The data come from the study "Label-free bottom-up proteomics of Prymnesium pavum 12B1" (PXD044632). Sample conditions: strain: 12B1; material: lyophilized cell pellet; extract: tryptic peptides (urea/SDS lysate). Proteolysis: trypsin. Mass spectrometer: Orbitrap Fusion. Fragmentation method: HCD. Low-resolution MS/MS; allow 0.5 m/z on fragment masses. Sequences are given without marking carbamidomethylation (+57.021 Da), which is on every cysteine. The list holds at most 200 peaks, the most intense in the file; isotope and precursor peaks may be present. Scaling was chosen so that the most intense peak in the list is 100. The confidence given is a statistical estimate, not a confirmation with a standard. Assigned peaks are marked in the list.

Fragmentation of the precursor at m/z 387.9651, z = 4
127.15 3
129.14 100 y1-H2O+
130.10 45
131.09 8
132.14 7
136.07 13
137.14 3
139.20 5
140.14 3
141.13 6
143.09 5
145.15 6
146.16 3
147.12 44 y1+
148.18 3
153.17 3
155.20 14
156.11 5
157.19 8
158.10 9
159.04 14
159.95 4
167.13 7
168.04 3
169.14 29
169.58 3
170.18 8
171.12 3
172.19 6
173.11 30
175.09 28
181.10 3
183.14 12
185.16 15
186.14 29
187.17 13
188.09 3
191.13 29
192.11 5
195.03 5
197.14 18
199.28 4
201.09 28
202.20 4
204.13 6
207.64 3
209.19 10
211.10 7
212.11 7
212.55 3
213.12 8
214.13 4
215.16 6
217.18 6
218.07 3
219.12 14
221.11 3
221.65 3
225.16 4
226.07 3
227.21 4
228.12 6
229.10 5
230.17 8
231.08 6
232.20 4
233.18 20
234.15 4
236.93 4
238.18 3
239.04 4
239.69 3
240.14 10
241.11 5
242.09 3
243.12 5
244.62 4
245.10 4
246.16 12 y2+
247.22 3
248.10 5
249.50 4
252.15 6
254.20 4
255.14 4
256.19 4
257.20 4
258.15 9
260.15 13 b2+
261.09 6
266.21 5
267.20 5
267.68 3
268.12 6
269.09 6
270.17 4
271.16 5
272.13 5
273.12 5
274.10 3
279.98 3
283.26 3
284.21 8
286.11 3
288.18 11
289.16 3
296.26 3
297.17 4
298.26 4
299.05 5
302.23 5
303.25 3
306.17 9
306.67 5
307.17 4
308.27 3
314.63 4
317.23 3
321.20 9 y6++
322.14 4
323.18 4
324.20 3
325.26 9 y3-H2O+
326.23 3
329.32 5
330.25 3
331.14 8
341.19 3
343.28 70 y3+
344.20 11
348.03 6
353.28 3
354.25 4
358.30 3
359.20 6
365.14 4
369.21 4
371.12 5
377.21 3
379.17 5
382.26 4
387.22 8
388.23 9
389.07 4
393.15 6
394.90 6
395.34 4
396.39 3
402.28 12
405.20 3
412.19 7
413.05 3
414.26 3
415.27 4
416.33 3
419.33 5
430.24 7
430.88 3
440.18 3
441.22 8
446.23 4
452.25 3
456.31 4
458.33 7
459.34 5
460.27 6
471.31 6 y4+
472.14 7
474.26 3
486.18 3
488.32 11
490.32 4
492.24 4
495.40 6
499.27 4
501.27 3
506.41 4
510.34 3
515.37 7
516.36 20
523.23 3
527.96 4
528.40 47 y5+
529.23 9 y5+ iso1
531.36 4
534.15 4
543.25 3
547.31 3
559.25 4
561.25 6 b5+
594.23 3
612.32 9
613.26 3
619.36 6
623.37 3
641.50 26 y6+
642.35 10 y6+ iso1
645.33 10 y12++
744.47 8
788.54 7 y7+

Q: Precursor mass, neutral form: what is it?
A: 1547.831 Da. Working: subtract the proton mass 1.00728 from the m/z, then multiply by 4.

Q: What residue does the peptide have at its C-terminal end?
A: K (lysine).

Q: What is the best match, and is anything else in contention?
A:
1. MKETAEAFLGKPVK - 0.99

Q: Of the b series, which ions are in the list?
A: b2 and b5.